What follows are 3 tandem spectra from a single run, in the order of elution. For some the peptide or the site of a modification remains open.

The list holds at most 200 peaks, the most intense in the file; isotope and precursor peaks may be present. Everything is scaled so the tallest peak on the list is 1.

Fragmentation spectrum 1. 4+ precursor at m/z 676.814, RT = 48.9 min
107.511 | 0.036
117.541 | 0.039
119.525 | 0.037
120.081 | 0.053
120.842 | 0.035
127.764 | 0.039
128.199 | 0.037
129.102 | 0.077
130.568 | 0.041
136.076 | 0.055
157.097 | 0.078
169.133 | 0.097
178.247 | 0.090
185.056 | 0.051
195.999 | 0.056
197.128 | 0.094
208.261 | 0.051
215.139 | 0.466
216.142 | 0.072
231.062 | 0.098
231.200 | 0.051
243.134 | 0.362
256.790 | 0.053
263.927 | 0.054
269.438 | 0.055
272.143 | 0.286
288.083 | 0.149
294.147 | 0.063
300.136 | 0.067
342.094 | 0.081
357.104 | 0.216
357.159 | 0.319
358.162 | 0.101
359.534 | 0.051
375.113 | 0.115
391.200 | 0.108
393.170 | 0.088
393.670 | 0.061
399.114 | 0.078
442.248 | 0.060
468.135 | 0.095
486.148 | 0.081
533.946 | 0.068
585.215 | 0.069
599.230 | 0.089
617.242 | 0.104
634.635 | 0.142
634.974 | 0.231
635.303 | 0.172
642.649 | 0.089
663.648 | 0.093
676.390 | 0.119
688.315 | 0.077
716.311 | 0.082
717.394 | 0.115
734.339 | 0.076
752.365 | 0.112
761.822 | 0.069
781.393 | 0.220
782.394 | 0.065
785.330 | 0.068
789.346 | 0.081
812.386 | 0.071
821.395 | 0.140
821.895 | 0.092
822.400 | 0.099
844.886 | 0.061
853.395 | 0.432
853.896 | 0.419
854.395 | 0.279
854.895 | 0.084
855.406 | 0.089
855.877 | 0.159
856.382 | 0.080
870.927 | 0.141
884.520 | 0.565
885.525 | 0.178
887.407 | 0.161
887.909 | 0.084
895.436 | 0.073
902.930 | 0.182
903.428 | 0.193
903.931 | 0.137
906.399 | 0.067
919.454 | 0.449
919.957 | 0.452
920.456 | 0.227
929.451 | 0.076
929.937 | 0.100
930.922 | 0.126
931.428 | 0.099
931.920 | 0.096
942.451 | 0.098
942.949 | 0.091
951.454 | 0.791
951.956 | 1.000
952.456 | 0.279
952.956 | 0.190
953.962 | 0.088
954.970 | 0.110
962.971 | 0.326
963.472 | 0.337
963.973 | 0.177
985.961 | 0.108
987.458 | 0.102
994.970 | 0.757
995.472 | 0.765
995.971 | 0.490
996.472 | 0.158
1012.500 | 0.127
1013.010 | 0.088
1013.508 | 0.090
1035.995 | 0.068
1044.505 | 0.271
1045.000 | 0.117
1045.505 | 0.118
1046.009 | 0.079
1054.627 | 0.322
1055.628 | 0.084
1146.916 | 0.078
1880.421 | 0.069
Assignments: [(129.102, "y1-H2O"), (136.076, "immonium Y"), (215.139, "a2"), (216.142, "a2 isotope"), (243.134, "b2"), (288.083, "internal DDG"), (294.147, "y2"), (375.113, "internal DDGS"), (391.200, "y6 2+"), (599.230, "b6-H2O"), (617.242, "b6"), (688.315, "a7"), (716.311, "b7"), (717.394, "y6-CH4SO"), (781.393, "y6"), (782.394, "y6 isotope"), (785.330, "b8-H2O"), (821.395, "y15-CH4SO 2+"), (821.895, "y15-CH4SO 2+ isotope"), (822.400, "y15-CH4SO 2+ 2nd isotope"), (844.886, "y15-NH3 2+"), (853.395, "y15 2+"), (853.896, "y15 2+ isotope"), (854.395, "y15 2+ 2nd isotope"), (854.895, "y15 2+ 3rd isotope"), (870.927, "y16-CH4SO 2+"), (895.436, "y7"), (902.930, "y16 2+"), (903.428, "y16 2+ isotope"), (903.931, "y16 2+ 2nd isotope"), (919.454, "y17-CH4SO 2+"), (919.957, "y17-CH4SO 2+ isotope"), (920.456, "y17-CH4SO 2+ 2nd isotope"), (942.451, "y17-H2O 2+"), (942.949, "y17-H2O 2+ isotope"), (951.454, "y17 2+"), (951.956, "y17 2+ isotope"), (952.456, "y17 2+ 2nd isotope"), (952.956, "y17 2+ 3rd isotope"), (962.971, "y18-CH4SO 2+"), (963.472, "y18-CH4SO 2+ isotope"), (963.973, "y18-CH4SO 2+ 2nd isotope"), (985.961, "y18-H2O 2+"), (994.970, "y18 2+"), (995.472, "y18 2+ isotope"), (995.971, "y18 2+ 2nd isotope"), (996.472, "y18 2+ 3rd isotope"), (1012.500, "y19-CH4SO 2+"), (1013.010, "y19-CH4SO 2+ isotope"), (1013.508, "y19-CH4SO 2+ 2nd isotope"), (1035.995, "y19-NH3 2+"), (1044.505, "y19 2+"), (1045.000, "y19 2+ isotope"), (1045.505, "y19 2+ 2nd isotope"), (1046.009, "y19 2+ 3rd isotope")]
First choice: IEDDGSVSPVSDISTLGVNPNYLM[Oxidation]K and a calcium ion in place of two protons (+37.947 Da), position not fixed by the fragments - 40%

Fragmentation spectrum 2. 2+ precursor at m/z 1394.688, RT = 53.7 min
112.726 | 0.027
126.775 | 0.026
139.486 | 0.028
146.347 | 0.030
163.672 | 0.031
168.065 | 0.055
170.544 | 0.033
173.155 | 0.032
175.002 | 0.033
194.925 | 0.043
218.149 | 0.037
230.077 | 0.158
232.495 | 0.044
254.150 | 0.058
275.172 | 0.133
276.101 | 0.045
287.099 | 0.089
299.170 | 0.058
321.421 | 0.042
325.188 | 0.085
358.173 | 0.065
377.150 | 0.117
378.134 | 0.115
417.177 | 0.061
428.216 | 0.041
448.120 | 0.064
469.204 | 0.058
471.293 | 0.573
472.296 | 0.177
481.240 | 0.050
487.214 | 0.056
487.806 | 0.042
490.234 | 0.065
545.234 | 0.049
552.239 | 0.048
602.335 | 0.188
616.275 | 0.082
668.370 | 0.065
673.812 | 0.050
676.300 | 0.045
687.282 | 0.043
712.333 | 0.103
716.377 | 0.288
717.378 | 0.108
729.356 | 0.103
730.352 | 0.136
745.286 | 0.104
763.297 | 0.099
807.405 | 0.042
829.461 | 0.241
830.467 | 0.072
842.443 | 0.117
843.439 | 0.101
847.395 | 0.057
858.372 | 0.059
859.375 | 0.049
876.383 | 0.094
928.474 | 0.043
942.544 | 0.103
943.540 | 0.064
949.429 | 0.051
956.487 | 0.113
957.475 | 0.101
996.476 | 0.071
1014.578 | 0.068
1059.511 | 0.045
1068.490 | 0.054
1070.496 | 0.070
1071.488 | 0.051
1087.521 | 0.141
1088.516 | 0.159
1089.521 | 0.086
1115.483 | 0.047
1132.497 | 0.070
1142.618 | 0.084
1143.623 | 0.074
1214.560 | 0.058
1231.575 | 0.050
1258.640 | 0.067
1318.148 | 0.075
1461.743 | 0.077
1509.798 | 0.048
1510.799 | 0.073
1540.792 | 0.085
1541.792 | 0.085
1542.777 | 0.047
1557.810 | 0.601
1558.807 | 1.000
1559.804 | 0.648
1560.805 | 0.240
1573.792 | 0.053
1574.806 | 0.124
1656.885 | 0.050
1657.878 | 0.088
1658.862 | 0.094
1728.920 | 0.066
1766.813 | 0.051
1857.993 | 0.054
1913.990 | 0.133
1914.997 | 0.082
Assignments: [(218.149, "y2"), (230.077, "b2"), (254.150, "internal VPG"), (275.172, "y3"), (287.099, "b3"), (299.170, "internal IGQ"), (325.188, "internal AVPG"), (378.134, "internal TM[Oxidation]Q[Deamidated]"), (428.216, "internal Q[Deamidated]IGQ"), (469.204, "b5-H2O"), (471.293, "y5"), (472.296, "y5 isotope"), (487.214, "b5"), (545.234, "internal PGFNE"), (602.335, "y6"), (616.275, "internal PGFNEA"), (716.377, "y7"), (717.378, "y7 isotope"), (745.286, "b7-H2O"), (763.297, "b7"), (829.461, "y8"), (830.467, "y8 isotope"), (858.372, "b8-H2O"), (859.375, "b8-H2O isotope"), (876.383, "b8"), (942.544, "y9"), (943.540, "y9 isotope"), (1068.490, "b11-CH4SO"), (1132.497, "b11"), (1142.618, "y11"), (1143.623, "y11 isotope"), (1231.575, "b12"), (1540.792, "y15-NH3"), (1541.792, "y15-NH3 isotope"), (1557.810, "y15"), (1558.807, "y15 isotope"), (1559.804, "y15 2nd isotope"), (1560.805, "y15 3rd isotope"), (1656.885, "y16"), (1657.878, "y16 isotope")]
First choice: NDGVTM[Oxidation]Q[Deamidated]IGQAVPGFNEALLNMPVGAK - 55%; or NDGVTM[Oxidation]QIGQ[Deamidated]AVPGFNEALLNMPVGAK - 30%
Same sequence; the site is what is uncertain.

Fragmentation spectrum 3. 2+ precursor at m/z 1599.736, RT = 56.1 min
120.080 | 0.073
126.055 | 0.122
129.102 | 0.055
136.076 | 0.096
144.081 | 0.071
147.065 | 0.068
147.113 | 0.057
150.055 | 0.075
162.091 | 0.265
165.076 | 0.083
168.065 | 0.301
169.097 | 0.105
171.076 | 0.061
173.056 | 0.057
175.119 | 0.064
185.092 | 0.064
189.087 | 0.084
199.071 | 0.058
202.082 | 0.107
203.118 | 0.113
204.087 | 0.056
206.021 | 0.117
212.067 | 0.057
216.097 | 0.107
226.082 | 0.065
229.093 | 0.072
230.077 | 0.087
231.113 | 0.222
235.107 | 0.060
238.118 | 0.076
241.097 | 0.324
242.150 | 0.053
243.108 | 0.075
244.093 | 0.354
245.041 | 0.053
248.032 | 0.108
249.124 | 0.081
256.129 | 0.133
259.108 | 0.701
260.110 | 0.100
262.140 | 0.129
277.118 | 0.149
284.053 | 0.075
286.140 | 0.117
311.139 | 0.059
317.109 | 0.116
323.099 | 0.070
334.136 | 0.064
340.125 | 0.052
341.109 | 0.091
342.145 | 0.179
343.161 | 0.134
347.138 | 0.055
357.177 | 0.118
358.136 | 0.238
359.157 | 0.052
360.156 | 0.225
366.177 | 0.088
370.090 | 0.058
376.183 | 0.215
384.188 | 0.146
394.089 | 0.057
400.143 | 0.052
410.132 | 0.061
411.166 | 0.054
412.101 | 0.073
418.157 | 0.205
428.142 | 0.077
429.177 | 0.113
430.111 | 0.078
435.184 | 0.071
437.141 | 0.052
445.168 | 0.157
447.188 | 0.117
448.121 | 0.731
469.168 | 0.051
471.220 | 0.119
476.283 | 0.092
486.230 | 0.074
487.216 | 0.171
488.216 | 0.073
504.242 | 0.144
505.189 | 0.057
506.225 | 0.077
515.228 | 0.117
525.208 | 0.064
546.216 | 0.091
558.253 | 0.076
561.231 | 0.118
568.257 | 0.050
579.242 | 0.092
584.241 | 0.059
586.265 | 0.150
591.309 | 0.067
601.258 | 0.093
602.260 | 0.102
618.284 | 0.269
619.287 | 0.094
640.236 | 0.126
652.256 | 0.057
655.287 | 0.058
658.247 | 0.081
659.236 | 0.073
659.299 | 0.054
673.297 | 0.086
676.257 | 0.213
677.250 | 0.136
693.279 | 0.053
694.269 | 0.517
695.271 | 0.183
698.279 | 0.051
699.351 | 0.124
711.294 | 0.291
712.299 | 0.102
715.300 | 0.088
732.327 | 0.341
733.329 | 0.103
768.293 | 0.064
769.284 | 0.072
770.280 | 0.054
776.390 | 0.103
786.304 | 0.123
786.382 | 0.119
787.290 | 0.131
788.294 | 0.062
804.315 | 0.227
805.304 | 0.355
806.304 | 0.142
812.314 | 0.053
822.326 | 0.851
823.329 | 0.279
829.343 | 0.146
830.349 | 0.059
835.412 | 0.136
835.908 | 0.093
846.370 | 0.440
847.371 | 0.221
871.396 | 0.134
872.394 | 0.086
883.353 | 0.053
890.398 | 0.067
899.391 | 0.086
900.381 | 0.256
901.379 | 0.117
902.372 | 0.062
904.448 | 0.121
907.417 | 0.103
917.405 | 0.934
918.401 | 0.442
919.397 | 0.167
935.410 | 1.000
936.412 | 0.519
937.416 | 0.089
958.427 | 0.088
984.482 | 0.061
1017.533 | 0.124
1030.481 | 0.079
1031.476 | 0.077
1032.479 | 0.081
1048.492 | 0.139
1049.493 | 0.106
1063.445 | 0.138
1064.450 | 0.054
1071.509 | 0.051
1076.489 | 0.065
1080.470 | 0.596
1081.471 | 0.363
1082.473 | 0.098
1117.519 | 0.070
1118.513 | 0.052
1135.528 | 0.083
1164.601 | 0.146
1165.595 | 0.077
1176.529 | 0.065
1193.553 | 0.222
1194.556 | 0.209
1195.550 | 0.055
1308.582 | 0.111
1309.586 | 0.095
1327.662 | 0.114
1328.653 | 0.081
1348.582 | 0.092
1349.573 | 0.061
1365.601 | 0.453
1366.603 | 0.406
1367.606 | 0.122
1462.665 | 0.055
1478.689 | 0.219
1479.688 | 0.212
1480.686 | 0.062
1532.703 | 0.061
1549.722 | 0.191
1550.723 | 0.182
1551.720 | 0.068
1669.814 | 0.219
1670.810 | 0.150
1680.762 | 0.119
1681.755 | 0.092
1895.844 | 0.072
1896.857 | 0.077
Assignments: [(120.080, "immonium F"), (129.102, "y1-H2O"), (136.076, "immonium Y"), (147.113, "y1"), (162.091, "a1"), (169.097, "internal PA"), (171.076, "internal ST-H2O"), (173.056, "internal GD"), (185.092, "internal SP"), (189.087, "internal ST"), (202.082, "internal SN"), (216.097, "internal SQ"), (229.093, "internal NN"), (230.077, "internal ND"), (235.107, "internal YA"), (238.118, "internal SPA-H2O"), (242.150, "internal QI"), (243.108, "internal NQ"), (244.093, "internal DQ"), (249.124, "a2"), (256.129, "internal SPA"), (259.108, "b2-H2O"), (260.110, "b2-H2O isotope"), (262.140, "y2"), (277.118, "b2"), (286.140, "internal LGD"), (317.109, "internal SND"), (343.161, "internal SPAS"), (347.138, "internal SQM"), (357.177, "internal DQI"), (358.136, "internal NDQ"), (359.157, "y3-NH3"), (360.156, "b3-H2O"), (376.183, "y3"), (384.188, "internal PASQ"), (418.157, "internal TSND"), (445.168, "internal SNDQ"), (447.188, "b4-H2O"), (471.220, "internal NDQI"), (486.230, "y4-H2O"), (487.216, "y4-NH3"), (488.216, "y4-NH3 isotope"), (504.242, "y4"), (515.228, "internal PASQM"), (561.231, "b5-H2O"), (579.242, "b5"), (586.265, "internal PASQMA"), (601.258, "y5-NH3"), (618.284, "y5"), (619.287, "y5 isotope"), (676.257, "b6-H2O"), (694.269, "b6"), (695.271, "b6 isotope"), (715.300, "y6-NH3"), (732.327, "y6"), (733.329, "y6 isotope"), (804.315, "b7-H2O"), (805.304, "b7-NH3"), (806.304, "b7-NH3 isotope"), (822.326, "b7"), (823.329, "b7 isotope"), (829.343, "y7-NH3"), (830.349, "y7-NH3 isotope"), (846.370, "y7"), (847.371, "y7 isotope"), (899.391, "y8-H2O"), (900.381, "y8-NH3"), (901.379, "y8-NH3 isotope"), (907.417, "a8"), (917.405, "y8"), (918.401, "y8 isotope"), (919.397, "y8 2nd isotope"), (935.410, "b8"), (936.412, "b8 isotope"), (937.416, "b8 2nd isotope"), (1030.481, "b9-H2O"), (1031.476, "b9-H2O isotope"), (1032.479, "y19 2+"), (1048.492, "b9"), (1049.493, "b9 isotope"), (1063.445, "y9-NH3"), (1064.450, "y9-NH3 isotope"), (1080.470, "y9"), (1081.471, "y9 isotope"), (1082.473, "y9 2nd isotope"), (1117.519, "b10-H2O"), (1118.513, "b10-H2O isotope"), (1135.528, "b10"), (1176.529, "y10-NH3"), (1193.553, "y10"), (1194.556, "y10 isotope"), (1195.550, "y10 2nd isotope"), (1308.582, "y11"), (1309.586, "y11 isotope"), (1348.582, "y12-NH3"), (1365.601, "y12"), (1366.603, "y12 isotope"), (1367.606, "y12 2nd isotope"), (1478.689, "y13"), (1479.688, "y13 isotope"), (1480.686, "y13 2nd isotope"), (1532.703, "y14-NH3"), (1549.722, "y14"), (1550.723, "y14 isotope"), (1551.720, "y14 2nd isotope"), (1680.762, "y15"), (1681.755, "y15 isotope"), (1895.844, "y17"), (1896.857, "y17 isotope")]
First choice: [Acetyl]-FSTSNDQIISPASQMALGDIYANNNQNDK - 90%

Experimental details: Material from Prevotella intermedia ATCC 25611 = DSM 20706 was analysed. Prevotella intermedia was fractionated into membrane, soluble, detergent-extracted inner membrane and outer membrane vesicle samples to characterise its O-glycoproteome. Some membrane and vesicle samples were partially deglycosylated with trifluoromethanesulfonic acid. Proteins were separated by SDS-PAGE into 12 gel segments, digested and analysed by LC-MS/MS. Experimental condition: strain: ATCC 25611. The proteins were cleaved with trypsin. Data acquired on Orbitrap Fusion Lumos.